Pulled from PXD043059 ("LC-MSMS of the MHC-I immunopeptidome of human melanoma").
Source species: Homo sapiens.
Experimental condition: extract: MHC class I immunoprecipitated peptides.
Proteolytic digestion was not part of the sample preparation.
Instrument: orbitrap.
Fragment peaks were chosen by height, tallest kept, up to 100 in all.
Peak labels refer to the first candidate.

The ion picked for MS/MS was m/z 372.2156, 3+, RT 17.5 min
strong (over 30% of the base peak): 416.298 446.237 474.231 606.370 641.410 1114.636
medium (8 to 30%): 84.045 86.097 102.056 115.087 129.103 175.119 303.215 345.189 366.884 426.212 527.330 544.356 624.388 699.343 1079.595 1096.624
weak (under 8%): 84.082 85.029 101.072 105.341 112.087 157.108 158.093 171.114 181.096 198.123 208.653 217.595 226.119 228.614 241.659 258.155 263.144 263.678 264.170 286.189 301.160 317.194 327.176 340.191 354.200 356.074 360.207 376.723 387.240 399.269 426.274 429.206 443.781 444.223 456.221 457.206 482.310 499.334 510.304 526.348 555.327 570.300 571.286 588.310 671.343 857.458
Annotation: 84.045 Imm-E-H2O, 84.082 Imm-K-NH3, 86.097 Imm-L/I, 101.072 Imm-Q, 102.056 Imm-E, 112.087 Imm-R-NH3, 157.108 y1-H2O+, 158.093 y1-NH3+, 175.119 y1+, 198.123 int. PQ-CO, 208.653 y3++, 226.119 int. PQ, 228.614 b4-H2O++, 258.155 b2+, 264.170 y4-NH3++, 286.189 y2-NH3+, 303.215 y2+, 317.194 a3+, 327.176 b3-H2O+, 345.189 b3+, 376.723 y6-H2O++, 399.269 y3-NH3+, 416.298 y3+, 446.237 a4+, 456.221 b4-H2O+, 457.206 b4-NH3+, 474.231 b4+, 526.348 y4-H2O+, 527.330 y4-NH3+, 544.356 y4+, 571.286 b5+, 624.388 y5-NH3+, 641.410 y5+, 671.343 a6+, 699.343 b6+, 1114.636 precursor+
Putative IDs: {"RTSEPQLKR": 0.99}
Theoretical neutral mass: 1113.6255 Da
Mass error: -0.4 ppm
Bonds covered: 7 of 8
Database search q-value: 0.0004
Protein match: Uncharacterized protein C11orf98 (C11orf98, E9PRG8)
Species: Homo sapiens
Neutral mass: 1113.625 Da